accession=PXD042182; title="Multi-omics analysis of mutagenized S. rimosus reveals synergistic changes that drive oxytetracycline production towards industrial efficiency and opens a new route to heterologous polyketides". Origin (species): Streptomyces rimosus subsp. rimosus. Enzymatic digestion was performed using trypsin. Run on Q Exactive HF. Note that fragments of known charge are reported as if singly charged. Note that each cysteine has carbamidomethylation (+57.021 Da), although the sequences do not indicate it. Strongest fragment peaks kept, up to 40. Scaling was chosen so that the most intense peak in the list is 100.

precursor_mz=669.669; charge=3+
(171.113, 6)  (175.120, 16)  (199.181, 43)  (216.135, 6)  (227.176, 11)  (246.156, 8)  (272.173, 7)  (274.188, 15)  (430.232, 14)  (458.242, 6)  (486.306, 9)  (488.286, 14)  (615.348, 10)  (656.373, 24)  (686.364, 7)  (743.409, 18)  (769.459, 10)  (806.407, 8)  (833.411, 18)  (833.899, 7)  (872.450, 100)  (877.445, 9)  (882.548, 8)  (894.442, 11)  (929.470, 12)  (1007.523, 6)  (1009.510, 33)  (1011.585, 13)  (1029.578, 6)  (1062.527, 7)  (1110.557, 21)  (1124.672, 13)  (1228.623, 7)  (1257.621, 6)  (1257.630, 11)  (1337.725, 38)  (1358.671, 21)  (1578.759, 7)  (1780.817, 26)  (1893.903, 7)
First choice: LLDSGYTFTHPTADEAIR (highly likely, 90%)
Chemical formula: C89H135N23O30; Share of listed intensity explained: 49%; Backbone bonds with an ion: 10 of 17; From protein: Epimerase family protein (SRIMR7_30045, A0ABY3Z7W8); Residues: 306-323; Protein's organism: Streptomyces rimosus; Neutral mass: 2005.985 Da
Annotated peaks: 175.12 -> y1+, 199.18 -> a2+, 227.18 -> b2+, 488.29 -> y4+, 872.45 -> y8+, 1009.51 -> y9+, 1110.56 -> y10+, 1257.62 -> y11+, 1358.67 -> y12+, 1578.76 -> y14+, 1780.82 -> y16+, 1893.90 -> y17+